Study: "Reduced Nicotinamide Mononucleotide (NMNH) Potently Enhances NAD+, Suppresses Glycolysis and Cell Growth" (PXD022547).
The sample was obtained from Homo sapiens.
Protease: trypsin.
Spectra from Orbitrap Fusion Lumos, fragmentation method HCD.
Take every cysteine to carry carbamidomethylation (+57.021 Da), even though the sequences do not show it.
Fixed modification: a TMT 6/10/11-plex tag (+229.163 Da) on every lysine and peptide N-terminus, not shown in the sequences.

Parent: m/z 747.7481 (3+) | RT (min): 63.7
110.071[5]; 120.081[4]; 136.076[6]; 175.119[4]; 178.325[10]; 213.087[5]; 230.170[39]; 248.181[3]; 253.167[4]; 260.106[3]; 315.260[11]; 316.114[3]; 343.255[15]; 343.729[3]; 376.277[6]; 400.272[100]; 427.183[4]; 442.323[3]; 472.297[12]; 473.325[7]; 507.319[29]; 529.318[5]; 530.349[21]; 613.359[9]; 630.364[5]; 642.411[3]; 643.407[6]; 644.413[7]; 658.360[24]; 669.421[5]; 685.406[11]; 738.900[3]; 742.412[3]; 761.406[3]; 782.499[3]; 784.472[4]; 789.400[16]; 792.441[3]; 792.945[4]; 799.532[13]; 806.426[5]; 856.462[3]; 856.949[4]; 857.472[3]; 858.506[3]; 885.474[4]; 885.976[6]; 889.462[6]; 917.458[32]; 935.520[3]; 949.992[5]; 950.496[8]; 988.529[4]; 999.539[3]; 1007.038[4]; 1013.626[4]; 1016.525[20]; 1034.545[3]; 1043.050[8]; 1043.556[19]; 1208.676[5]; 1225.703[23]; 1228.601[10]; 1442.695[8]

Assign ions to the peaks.
213.087 internal PD; 230.170 cleaved tag; 260.106 internal MQ; 315.260 a(1); 316.114 internal EGE; 343.255 b(1); 343.729 y(4)^2+; 376.277 y(1); 400.272 y(5)^2+; 427.183 internal PDVD; 472.297 b(2); 473.325 y(2); 507.319 y(7)^2+; 529.318 b(3); 530.349 y(3); 613.359 y(9)^2+; 630.364 a(4); 658.360 b(4); 669.421 y(4)-17; 761.406 a(5); 782.499 y(5)-17; 789.400 b(5); 792.441 y(12)^2+; 792.945 y(12)^2+ isotope; 799.532 y(5); 885.474 y(14)^2+; 885.976 y(14)^2+ isotope; 889.462 a(6); 917.458 b(6); 949.992 y(15)^2+; 950.496 y(15)^2+ isotope; 988.529 a(7); 1013.626 y(7); 1016.525 b(7); 1208.676 y(9)-17; 1225.703 y(9); 1228.601 b(9); 1442.695 b(11)

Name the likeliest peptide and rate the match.
1) IEGEMQVPDVDIRGPK | 99%